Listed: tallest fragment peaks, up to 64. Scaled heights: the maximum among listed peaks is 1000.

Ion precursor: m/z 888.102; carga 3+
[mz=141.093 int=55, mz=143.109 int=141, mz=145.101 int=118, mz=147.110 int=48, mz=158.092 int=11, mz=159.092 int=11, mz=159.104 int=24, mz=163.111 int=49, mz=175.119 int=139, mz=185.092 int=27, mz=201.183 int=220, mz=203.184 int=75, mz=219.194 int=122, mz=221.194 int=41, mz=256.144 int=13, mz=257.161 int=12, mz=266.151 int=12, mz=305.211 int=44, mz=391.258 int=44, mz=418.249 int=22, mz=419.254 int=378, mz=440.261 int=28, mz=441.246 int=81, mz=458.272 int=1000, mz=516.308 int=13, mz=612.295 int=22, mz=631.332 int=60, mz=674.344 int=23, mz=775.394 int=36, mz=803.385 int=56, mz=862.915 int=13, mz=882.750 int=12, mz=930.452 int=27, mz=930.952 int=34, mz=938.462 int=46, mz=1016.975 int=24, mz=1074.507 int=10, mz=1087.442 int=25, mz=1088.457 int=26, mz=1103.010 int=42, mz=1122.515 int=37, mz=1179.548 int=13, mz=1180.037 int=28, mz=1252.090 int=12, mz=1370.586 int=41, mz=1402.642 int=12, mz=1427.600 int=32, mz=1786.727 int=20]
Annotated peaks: 175.119 y(1); 458.272 y(4); 674.344 y(6); 775.394 y(7); 938.462 y(8); 1087.442 y(9); 1370.586 y(11); 1427.600 y(12); 930.452 y(13)^2; 1122.515 y(17)^2; 419.254 b(1); 516.308 b(2); 631.332 b(3); 803.385 b(5); 862.915 b(10)^2; 1103.010 b(14)^2; 158.092 y(1)-17; 257.161 y(2)-17; 440.261 y(4)-18; 441.246 y(4)-17; 391.258 a(1); 185.092 PS internal; 159.092 Imm-W; 305.211 cleaved tag; 930.952 y(13)^2 isotope
ID: [+304.2054]-NPDGDK[+304.2054]GPWC[+45.9877]YTTDPSVR (confidence 0.90)

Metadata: Protease used: trypsin. Acquisition instrument: Q Exactive.